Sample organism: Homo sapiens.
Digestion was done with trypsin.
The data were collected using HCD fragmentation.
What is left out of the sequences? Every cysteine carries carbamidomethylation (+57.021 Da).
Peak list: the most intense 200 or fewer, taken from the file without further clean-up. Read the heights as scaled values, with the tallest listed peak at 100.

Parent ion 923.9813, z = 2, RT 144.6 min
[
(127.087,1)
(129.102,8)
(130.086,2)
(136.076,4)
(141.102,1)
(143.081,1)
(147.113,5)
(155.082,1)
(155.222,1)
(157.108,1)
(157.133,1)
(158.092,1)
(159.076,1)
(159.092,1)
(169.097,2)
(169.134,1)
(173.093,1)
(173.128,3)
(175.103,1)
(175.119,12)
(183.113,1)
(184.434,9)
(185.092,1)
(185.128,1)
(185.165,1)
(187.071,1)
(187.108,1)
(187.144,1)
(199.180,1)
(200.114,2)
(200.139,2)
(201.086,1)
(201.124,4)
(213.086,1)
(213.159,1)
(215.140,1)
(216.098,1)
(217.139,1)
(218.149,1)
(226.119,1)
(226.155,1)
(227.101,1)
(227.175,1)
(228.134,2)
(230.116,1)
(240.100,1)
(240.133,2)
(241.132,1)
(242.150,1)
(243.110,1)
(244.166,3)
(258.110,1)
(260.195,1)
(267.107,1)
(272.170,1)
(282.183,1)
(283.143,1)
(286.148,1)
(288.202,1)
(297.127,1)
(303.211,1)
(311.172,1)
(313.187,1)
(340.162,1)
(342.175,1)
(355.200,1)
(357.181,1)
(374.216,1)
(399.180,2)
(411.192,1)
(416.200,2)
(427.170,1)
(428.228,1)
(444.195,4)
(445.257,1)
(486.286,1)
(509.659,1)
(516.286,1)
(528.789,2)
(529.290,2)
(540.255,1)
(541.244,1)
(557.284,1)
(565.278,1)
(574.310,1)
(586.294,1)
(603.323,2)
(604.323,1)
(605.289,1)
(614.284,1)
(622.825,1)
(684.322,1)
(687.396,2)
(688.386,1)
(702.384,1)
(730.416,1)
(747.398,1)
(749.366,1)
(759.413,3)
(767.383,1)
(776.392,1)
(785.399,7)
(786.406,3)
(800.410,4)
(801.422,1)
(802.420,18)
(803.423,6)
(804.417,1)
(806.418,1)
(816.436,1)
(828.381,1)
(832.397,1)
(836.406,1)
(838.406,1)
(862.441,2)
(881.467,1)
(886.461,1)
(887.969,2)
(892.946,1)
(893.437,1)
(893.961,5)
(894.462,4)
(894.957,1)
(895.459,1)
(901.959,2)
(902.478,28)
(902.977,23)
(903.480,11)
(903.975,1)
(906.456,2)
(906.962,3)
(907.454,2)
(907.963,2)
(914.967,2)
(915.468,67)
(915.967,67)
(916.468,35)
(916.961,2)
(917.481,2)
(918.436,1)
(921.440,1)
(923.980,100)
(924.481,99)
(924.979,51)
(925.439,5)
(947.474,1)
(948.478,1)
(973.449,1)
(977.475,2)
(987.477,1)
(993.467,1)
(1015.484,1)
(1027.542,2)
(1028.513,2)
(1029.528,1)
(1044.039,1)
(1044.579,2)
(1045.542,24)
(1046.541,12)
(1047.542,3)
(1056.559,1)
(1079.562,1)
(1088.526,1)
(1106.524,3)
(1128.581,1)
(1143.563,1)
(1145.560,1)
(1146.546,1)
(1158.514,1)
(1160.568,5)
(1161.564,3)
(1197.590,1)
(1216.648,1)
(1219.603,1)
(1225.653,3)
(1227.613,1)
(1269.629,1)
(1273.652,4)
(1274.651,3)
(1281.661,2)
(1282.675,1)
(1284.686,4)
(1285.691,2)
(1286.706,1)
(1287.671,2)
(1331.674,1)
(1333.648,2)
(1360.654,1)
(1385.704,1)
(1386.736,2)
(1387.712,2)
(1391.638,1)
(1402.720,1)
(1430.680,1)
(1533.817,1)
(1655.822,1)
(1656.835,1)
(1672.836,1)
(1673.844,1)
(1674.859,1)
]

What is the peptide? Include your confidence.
{"(+43.01)-RNFILDQTNVSAAAQR": "99%"}

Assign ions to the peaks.
y1: 175.119
y3: 374.216
y4: 445.257
y5: 516.286
y6: 603.323
y7: 702.384
y8: 816.436
y10: 1045.542
y11: 1160.568
y12: 1273.652
y13: 1386.736
y14: 1533.817
b1: 200.114
b4: 574.310
b5: 687.396
b6: 802.420
b9: 1145.560
b10++: 622.825
b11: 1331.674
b12: 1402.720
b15: 1672.836
y1-H2O: 157.108
y1-NH3: 158.092
y2-NH3: 286.148
y4-NH3: 428.228
y6-NH3: 586.294
y10-NH3: 1028.513
b2-NH3: 297.127
b3-NH3: 444.195
b4-NH3: 557.284
b6-NH3: 785.399
b10-NH3: 1227.613
b15-NH3: 1655.822
precursor-H2O++: 914.967
precursor-NH3++: 915.468
precursor++: 923.980
int. AA: 143.081
int. SA: 159.076
int. VS-H2O: 169.097
int. VS: 187.108
int. IL-CO: 199.180
int. TN: 216.098
int. IL: 227.175
int. QT: 230.116
int. AAAQ: 342.175
y6 iso1: 604.323
b6-NH3 iso1: 786.406
b6 iso1: 803.423
precursor-NH3++ iso1: 915.967
precursor-NH3++ iso2: 916.468
precursor++ iso1: 924.481
precursor++ iso2: 924.979
y10 iso1: 1046.541
y10 iso2: 1047.542
y11 iso1: 1161.564
y12 iso1: 1274.651
b15-NH3 iso1: 1656.835
b15 iso1: 1673.844
b15 iso2: 1674.859

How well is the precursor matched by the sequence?
The mass error is +1.9 ppm, as the calculated m/z is 923.9796.

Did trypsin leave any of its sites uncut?
1 left uncut: after R1.

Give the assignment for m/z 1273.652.
The signal at m/z 1273.652 corresponds to y12, namely the last 12 residues (LDQTNVSAAAQR), charge 1+.

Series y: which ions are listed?
y1, y3, y4, y5, y6, y7, y8, y10, y11, y12, y13 and y14.